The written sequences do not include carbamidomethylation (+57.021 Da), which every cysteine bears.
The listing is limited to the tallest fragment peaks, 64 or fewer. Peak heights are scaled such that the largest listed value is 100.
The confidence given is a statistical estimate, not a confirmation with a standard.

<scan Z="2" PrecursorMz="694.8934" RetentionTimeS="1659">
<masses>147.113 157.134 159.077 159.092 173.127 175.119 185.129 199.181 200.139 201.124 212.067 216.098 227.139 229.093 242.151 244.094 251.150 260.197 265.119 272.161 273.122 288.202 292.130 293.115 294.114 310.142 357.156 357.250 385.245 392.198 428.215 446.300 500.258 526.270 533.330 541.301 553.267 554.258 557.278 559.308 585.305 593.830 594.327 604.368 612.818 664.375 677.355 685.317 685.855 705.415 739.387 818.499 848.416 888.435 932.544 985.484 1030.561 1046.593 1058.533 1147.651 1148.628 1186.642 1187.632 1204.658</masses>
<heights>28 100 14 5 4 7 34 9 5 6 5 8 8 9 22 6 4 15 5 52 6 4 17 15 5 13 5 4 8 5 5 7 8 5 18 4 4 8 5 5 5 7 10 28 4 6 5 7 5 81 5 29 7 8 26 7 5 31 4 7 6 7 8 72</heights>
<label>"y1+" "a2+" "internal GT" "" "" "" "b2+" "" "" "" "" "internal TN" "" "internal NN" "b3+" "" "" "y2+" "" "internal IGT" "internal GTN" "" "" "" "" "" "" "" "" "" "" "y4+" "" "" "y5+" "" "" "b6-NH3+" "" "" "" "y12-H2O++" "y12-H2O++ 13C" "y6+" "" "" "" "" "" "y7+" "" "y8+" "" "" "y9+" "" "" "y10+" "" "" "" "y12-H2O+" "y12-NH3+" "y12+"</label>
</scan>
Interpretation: AIGTNNLTASSVLK (prob. 0.99)
Elemental formula: C59H105N17O21
Theoretical neutral mass: 1387.7671 Da
Mass error: +3.7 ppm
Matched intensity: 71%
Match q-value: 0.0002
Peptide ends: one end was not made by the enzyme

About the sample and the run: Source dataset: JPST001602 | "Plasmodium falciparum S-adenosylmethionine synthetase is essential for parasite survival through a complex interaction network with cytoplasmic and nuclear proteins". Experimental condition: organism: Plasmodium falciparum; strain: NF54; extract: streptavidin pull-down of biotinylated proteins; method: nanoLC-MS/MS Orbitrap Exploris 480 DDA positive mode. Proteins were subjected to digestion with trypsin. Fragmentation | HCD.